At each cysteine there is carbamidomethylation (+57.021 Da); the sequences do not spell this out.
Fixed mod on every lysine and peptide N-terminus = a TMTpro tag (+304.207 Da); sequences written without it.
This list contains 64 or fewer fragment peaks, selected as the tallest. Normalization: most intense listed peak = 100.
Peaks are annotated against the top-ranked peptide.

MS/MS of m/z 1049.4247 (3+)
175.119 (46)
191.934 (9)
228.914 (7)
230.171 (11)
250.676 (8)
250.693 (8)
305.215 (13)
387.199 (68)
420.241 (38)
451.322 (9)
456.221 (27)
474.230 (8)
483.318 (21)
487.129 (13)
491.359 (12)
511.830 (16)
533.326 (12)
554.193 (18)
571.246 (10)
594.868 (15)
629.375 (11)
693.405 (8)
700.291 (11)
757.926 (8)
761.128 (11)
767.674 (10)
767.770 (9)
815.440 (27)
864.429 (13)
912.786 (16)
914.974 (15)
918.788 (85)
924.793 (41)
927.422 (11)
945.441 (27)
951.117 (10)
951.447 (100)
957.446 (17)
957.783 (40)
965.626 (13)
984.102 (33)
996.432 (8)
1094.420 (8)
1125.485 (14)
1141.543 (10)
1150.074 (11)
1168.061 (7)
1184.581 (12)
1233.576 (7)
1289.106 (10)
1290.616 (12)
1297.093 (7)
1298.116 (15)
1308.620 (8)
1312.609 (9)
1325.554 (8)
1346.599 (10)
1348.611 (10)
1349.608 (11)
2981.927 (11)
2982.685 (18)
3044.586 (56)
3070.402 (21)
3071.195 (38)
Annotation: 175.119: y1, 387.199: y3, 554.193: y4, 420.241: b1, 533.326: b2, 965.626: b3, 483.318: b3^2, 511.830: b4^2, 456.221: y4-H3PO4, 571.246: y5-H3PO4, 700.291: y6-H3PO4, 927.422: y9-H3PO4, 1094.420: y10-H3PO4, 594.868: b6-H3PO4^2, 864.429: b10-H3PO4^2, 305.215: tag ion
Rank 1: DLKGPS[Phospho]S[Phospho]QEDES[Phospho]GGLEDS[Phospho]PDR, probability 0.98
Formula: C104[13C]14H194N28[15N]4O59P4; Intensity explained: 28%; Cleavages seen: 7 of 20; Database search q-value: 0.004; Protein's organism: Mus musculus; Precursor neutral mass: 3145.252 Da; Stretches of unproven order: P5-D17, P19-D20

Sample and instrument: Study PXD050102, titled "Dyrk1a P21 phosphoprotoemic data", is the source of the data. The material is from Mus musculus. Protease used: trypsin. The spectra come from Orbitrap Fusion, and fragmentation was by HCD.